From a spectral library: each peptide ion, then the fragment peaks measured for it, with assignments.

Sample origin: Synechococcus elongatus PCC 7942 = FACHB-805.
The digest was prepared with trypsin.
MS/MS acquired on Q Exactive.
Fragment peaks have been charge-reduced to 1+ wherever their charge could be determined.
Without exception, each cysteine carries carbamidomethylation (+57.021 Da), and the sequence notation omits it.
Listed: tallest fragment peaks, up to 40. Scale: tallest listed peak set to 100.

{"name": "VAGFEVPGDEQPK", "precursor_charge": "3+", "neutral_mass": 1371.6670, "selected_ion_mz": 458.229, "msms": {"120.081": [70, "imm F"],"123.081": 31,"129.102": [13, "y1-H2O"],"143.118": [19, "a2"],"171.113": [17, "b2"],"177.102": 39,"199.130": 48,"205.097": 27,"209.078": 9,"223.094": 11,"226.155": [9, "y2-H2O"],"228.134": [23, "b3"],"231.099": 82,"243.122": 7,"244.166": [51, "y2"],"251.126": 19,"258.023": 17,"270.109": [29, "PGD internal"],"281.136": 17,"282.103": 14,"282.140": 32,"283.115": 90,"300.030": 19,"318.040": 13,"328.096": 15,"333.045": 8,"334.139": [22, "GFE internal"],"345.157": 100,"347.208": 23,"355.198": [10, "y3-NH3"],"356.092": 23,"399.152": [11, "PGDE internal"],"405.176": [30, "AGFE internal"],"416.178": 8,"476.251": [19, "a5"],"501.266": [14, "y4"],"504.245": [16, "b5"],"527.209": [28, "PGDEQ internal"],"673.314": [52, "y6"],"770.367": [78, "y7"]}}
Reliability: 0.99

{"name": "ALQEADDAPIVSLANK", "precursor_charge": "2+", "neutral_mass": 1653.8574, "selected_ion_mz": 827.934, "msms": {"129.066": 8,"129.102": [21, "y1-H2O"],"136.075": 10,"147.113": [13, "y1"],"155.082": 10,"157.134": [76, "a2"],"183.150": [13, "PI-CO internal"],"185.129": [51, "b2"],"211.145": [17, "PI internal"],"226.120": 10,"230.115": [14, "QE-CO internal"],"240.098": [9, "QE-H2O internal"],"241.082": 19,"242.150": [18, "LQ internal"],"258.109": [60, "QE internal"],"261.156": [29, "y2"],"302.099": [10, "ADD internal"],"310.213": [12, "PIV internal"],"312.120": 26,"313.187": [46, "b3"],"329.146": [19, "QEA internal"],"332.193": [33, "y3"],"339.202": 9,"397.249": 11,"442.229": [18, "b4"],"444.173": [10, "QEAD internal"],"445.278": [17, "y4"],"532.309": [71, "y5"],"541.190": 8,"542.174": 14,"581.366": [8, "PIVSLA internal"],"631.372": [27, "y6"],"841.516": [100, "y8"],"912.557": [40, "y9"],"1027.579": [13, "y10"],"1142.604": [41, "y11"],"1213.641": [46, "y12"],"1257.667": 8,"1342.688": [31, "y13"],"1453.702": 9}}
Reliability: 0.99